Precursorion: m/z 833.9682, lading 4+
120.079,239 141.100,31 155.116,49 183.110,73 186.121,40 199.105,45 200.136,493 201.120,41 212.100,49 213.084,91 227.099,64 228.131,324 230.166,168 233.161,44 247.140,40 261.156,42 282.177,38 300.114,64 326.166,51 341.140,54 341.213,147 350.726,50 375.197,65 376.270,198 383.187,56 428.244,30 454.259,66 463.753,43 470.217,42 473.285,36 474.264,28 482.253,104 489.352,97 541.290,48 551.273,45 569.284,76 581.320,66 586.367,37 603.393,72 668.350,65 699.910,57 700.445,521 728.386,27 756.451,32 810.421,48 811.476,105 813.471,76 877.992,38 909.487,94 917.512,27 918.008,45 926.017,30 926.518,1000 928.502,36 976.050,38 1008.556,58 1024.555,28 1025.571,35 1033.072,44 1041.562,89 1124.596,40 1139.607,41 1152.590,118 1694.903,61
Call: NLISPDLGVVFLNVPENLK(+229.16)DPEPNIK(+229.16)
ID confidence: high
Modifications: a TMT 6/10/11-plex tag on K19 and a TMT 6/10/11-plex tag on K26
Formula: C147[13C]8H252N34[15N]2O44
Calculated mass: 3331.8797 Da
Precursor error: -10.8 ppm
Explained intensity: 85%
Bonds covered: 18 of 25
Protein match: Microtubule-associated protein 1B (Map1b, P14873)
Protein positions: 348-373
Residues whose order the peaks leave open: N1-L2, P5-G8, F11-L12, D20-E22
Explained peaks: 120.079 [Imm-F]; 183.110 [internal IS-H2O]; 199.105 [internal PE-CO]; 200.136 [a2]; 201.120 [internal IS]; 212.100 [internal PN]; 213.084 [internal PD]; 227.099 [internal PE]; 228.131 [b2]; 230.166 [cleaved tag]; 233.161 [internal FL-CO]; 247.140 [internal VF]; 261.156 [internal FL]; 300.114 [internal SPD]; 326.166 [internal PDL]; 341.140 [internal PEN]; 341.213 [b3]; 350.726 [y4++]; 375.197 [internal FLN]; 376.270 [y1]; 383.187 [internal PDLG]; 428.244 [b4]; 473.285 [internal K(+229.16)D]; 474.264 [internal VFLN]; 482.253 [internal PDLGV]; 489.352 [y2]; 551.273 [internal PEPNI]; 581.320 [internal PDLGVV]; 586.367 [y3-NH3]; 603.393 [y3]; 699.910 [y8++]; 700.445 [y4]; 756.451 [y9++]; 810.421 [b8]; 811.476 [y5-H2O]; 813.471 [y10++]; 877.992 [y11++]; 909.487 [b9]; 917.512 [y12-H2O++]; 918.008 [y12-NH3++]; 926.518 [y12++]; 976.050 [y13++]; 1008.556 [b10]; 1033.072 [y14++]; 1041.562 [y7]

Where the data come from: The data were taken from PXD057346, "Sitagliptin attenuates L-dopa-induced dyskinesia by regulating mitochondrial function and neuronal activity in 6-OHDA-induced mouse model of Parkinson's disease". Sample species: Mus musculus. Sample details: run type: fraction series; material: striatum; mixed conditions: vehicle + L-dopa and sitagliptin + L-dopa; fraction: fraction 09. Proteins were subjected to digestion with trypsin. Instrument: Orbitrap Exploris 240, HCD.